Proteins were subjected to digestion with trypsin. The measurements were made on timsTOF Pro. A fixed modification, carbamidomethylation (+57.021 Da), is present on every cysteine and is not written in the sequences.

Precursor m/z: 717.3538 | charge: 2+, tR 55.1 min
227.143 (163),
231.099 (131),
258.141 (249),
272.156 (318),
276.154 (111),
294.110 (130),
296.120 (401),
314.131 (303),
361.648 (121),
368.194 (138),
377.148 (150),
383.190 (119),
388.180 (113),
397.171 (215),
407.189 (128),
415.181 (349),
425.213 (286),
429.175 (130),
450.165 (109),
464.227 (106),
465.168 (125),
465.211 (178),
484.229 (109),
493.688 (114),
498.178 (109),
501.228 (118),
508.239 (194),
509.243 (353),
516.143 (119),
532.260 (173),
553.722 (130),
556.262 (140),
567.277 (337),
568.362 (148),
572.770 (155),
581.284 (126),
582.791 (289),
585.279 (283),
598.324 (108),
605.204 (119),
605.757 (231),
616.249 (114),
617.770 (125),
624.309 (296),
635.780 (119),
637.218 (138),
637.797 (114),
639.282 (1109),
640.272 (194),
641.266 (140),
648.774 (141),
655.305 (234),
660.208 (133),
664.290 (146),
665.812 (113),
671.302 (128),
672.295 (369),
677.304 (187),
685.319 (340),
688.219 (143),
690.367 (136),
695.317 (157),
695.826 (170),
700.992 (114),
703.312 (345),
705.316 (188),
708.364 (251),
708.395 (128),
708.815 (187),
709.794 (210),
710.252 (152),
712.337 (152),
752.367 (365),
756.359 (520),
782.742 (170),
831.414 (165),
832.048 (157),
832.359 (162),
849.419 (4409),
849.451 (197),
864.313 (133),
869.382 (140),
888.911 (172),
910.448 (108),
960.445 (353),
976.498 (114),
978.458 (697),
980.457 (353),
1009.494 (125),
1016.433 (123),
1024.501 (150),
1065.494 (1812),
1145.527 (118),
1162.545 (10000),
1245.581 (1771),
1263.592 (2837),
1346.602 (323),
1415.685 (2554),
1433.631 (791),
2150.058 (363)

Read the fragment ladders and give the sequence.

The uncharged mass of the precursor at m/z 717.3538 (2+) is 1432.693 Da.

The y ions, taken from the C-terminus, build up from water plus a proton (19.018):
y2 276.154: +257.136 = a gap that may be A + W, or E + K, or R + T (this step gives no order)
y3 407.189: +131.035 = M
y4 508.239: +101.050 = T
y5 639.282: +131.043 = M
y6 752.367: +113.085 = L/I
y7 849.419: +97.052 = P
y8 978.458: +129.039 = E
y9 1065.494: +87.036 = S
y10 1162.545: +97.051 = P
y11 1263.592: +101.047 = T
How far from the last y ion to MH+? 170.11 = a gap that may be A + V, or G + L/I (this step gives no order)

The b ions, taken from the N-terminus, build up from a proton (1.007):
b? 272.156: +271.149 = a stretch of undetermined residues
b? 585.279: +313.123 = a stretch of undetermined residues

These singly charged ions give only part of the sequence: [gap 170.11]TPSEPLMTM[gap 257.136]. L stands for leucine or isoleucine, which have the same mass.

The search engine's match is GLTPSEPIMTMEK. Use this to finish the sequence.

GL weighs 170.106, for the gap of 170.11.
EK weighs 257.138, for the gap of 257.136.
The whole peptide comes to 1432.694 Da, against 1432.693 measured.

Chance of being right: 99%
Annotated peaks:
* 258.141 = y2-H2O
* 272.156 = b3
* 276.154 = y2
* 314.131 = int. PSE
* 407.189 = y3
* 415.181 = int. TPSE
* 425.213 = y7^2+
* 508.239 = y4
* 567.277 = b6-H2O
* 572.770 = y10-H2O^2+
* 585.279 = b6
* 639.282 = y5
* 703.312 = int. PIMTME
* 752.367 = y6
* 831.414 = y7-H2O
* 849.419 = y7
* 960.445 = y8-H2O
* 978.458 = y8
* 1009.494 = b10-H2O
* 1065.494 = y9
* 1145.527 = y10-NH3
* 1162.545 = y10
* 1245.581 = y11-H2O
* 1263.592 = y11